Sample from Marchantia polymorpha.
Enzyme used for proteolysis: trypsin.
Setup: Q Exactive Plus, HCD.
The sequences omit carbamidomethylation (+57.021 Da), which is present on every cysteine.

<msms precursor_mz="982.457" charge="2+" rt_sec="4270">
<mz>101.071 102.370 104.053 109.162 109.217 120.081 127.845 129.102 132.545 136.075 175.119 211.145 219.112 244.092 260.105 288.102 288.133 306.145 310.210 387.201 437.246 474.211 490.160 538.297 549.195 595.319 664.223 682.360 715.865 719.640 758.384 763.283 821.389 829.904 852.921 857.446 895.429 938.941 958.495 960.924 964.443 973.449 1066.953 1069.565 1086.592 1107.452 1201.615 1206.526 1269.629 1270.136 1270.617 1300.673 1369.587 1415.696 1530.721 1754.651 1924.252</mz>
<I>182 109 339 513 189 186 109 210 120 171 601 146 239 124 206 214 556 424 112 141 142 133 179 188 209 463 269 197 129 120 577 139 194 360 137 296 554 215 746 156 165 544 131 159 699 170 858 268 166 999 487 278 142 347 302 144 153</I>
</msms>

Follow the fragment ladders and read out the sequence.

From precursor m/z 982.457 and charge 2+, the neutral mass comes to 1962.899 Da.

Series: y; read from: C-terminus; start: water plus a proton (19.018):
y1 175.119: +156.101 = R
y3 437.246: +262.127 = perhaps V + Y (order unknown)
y4 538.297: +101.051 = T
y5 595.319: +57.022 = G
y6 758.384: +163.065 = Y
y7 857.446: +99.062 = V
y8 958.495: +101.049 = T
y9 1086.592: +128.097 = K
y10 1201.615: +115.023 = D
y11 1300.673: +99.058 = V
y12 1415.696: +115.023 = D
y13 1530.721: +115.025 = D
From the last y ion to the whole peptide (MH+): 433.19 = a stretch of undetermined residues

Reading from the N-terminal end, the b series starts at a proton (1.007):
b? 549.195: +548.188 = a stretch of undetermined residues
b? 664.223: +115.028 = D
b? 763.283: +99.060 = V
b? 1107.452: +344.169 = a stretch of undetermined residues
b? 1206.526: +99.074 = V
b? 1369.587: +163.061 = Y

From these steps alone: <gap 433.19>DDVDKTVYGT<gap 262.127>R.

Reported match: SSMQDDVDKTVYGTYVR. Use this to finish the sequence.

SSMQ weighs 433.163, for the gap of 433.19.
YV weighs 262.132, for the gap of 262.127.
The peptide's calculated mass is 1962.899 Da.

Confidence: 0.99
Peak assignments: y1 (175.12); y3 (437.25); y4 (538.30); y5 (595.32); y6 (758.38); y7 (857.45); y8 (958.50); y9 (1086.59); y10 (1201.62); y11 (1300.67); y12 (1415.70); y13 (1530.72); y14++ (829.90); y15++ (895.43); y16++ (938.94); b5 (549.20); b6 (664.22); b7 (763.28); b10 (1107.45); b11 (1206.53); b12 (1369.59); y9-NH3 (1069.57); y14-NH3++ (821.39); b3-H2O (288.10); precursor-H2O++ (973.45); int(QD) (244.09); int(MQ) (260.11); int(MQDD) (490.16); immonium Q (101.07); immonium M (104.05); immonium Y (136.08)